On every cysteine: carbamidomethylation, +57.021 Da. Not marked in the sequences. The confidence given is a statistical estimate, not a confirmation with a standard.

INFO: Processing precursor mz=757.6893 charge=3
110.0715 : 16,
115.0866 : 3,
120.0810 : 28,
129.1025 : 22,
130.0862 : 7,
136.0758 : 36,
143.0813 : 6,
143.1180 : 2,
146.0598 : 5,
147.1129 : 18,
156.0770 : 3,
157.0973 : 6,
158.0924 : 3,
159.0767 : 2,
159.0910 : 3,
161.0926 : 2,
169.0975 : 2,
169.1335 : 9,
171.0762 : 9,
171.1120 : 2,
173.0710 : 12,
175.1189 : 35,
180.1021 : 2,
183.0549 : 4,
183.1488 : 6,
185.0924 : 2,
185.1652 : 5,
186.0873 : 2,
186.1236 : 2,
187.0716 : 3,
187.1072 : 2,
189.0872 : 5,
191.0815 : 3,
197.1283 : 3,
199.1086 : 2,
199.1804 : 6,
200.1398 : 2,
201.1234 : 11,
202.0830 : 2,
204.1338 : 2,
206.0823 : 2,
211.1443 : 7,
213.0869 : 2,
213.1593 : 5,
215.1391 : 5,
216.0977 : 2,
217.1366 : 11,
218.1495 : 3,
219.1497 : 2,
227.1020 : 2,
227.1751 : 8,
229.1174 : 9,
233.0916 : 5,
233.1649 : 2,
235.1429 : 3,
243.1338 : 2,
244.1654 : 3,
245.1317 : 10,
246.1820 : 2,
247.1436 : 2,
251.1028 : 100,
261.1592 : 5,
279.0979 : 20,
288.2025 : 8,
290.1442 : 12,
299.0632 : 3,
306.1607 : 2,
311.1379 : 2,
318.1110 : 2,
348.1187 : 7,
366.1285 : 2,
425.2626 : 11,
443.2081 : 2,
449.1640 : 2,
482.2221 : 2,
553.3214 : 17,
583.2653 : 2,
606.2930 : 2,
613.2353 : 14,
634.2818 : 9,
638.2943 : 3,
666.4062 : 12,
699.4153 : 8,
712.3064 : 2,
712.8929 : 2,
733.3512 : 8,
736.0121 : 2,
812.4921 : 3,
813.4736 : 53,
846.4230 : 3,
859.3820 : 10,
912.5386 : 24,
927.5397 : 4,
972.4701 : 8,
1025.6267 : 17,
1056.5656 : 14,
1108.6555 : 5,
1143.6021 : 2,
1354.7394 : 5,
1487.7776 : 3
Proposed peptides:
  DYSTEGMSNNM(+15.99)LVFLQHLR (prob. 85%)
  DYSTEGM(+15.99)SNNMLVFLQHLR (prob. 15%)
These differ only in where the modification sits.
Calculated monoisotopic mass: 2270.0460 Da | Mass error: +0.0 ppm | Order not fixed by the main ion series: D1-Y2, T4-M7, S8-M11
Annotated peaks (best match):
110.07: immonium H
120.08: immonium F
136.08: immonium Y
158.09: y1-NH3
159.08: EG-CO internal
161.09: ST-CO internal
171.08: ST-H2O internal
175.12: y1
185.17: LV-CO internal
187.07: EG internal
189.09: ST internal
202.08: SN internal
213.16: LV internal
219.15: VF-CO internal
233.16: FL-CO internal
247.14: VF internal
251.10: a2
261.16: FL internal
279.10: b2
288.20: y2
318.11: EGM internal
348.12: b3-H2O
366.13: b3
425.26: y3
449.16: b4-H2O
553.32: y4
666.41: y5
813.47: y6
912.54: y7
1025.63: y8
1487.78: y12

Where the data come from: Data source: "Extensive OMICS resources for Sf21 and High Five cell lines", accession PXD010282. The study's record names Spodoptera frugiperda and Trichoplusia ni. Recorded for this sample: strain: Sf21; material: cells; extract: tryptic peptides, high pH reversed-phase prefractionated; method: MaxQuant Andromeda peak list, HCD FTMS. Peptides were generated by digestion with trypsin. Charge deconvolution was applied to those fragments whose charge was readable.